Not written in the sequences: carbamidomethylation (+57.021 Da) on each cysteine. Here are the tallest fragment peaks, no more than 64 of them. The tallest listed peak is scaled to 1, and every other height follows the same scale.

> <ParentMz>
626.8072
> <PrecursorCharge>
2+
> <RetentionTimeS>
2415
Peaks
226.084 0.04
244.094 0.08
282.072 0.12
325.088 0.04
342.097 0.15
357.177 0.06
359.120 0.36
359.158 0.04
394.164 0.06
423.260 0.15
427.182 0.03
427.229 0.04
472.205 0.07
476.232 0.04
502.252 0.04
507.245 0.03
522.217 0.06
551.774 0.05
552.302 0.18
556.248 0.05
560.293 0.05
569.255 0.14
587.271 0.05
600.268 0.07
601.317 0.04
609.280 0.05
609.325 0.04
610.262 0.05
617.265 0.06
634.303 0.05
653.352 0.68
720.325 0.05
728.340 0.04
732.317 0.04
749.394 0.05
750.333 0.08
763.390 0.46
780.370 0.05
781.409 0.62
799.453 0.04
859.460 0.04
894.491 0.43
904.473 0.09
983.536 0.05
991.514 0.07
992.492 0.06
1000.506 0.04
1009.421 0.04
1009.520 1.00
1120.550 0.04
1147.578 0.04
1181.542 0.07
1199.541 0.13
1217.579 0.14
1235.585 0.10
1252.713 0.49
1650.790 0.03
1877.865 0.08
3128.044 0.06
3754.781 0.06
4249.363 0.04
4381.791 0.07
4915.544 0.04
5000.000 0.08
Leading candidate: DQDLQTEYLK (almost certain, 99%)
Error: +1.2 ppm | Bonds covered: 6 of 9 | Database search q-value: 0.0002 | Stretches of unproven order: D1-Q2, Y8-K10
Marked peaks:
- b2-H2O+, 226.084
- b2+, 244.094
- b3-NH3+, 342.097
- internal-QDL, 357.177
- b3+, 359.120
- internal-QTE, 359.158
- internal-TEY, 394.164
- y3+, 423.260
- b4+, 472.205
- internal-TEYL, 507.245
- internal-QTEY, 522.217
- y4+, 552.302
- y9-H2O++, 560.293
- b5+, 600.268
- y5+, 653.352
- y6-H2O+, 763.390
- y6+, 781.409
- y7+, 894.491
- y8-H2O+, 991.514
- y8-NH3+, 992.492
- y8+, 1009.520
- y9-NH3+, 1120.550

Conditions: Sample: Adineta vaga. Sample conditions: material: whole animal soluble protein extract. Cleaved with trypsin. MS/MS acquired on timsTOF Pro.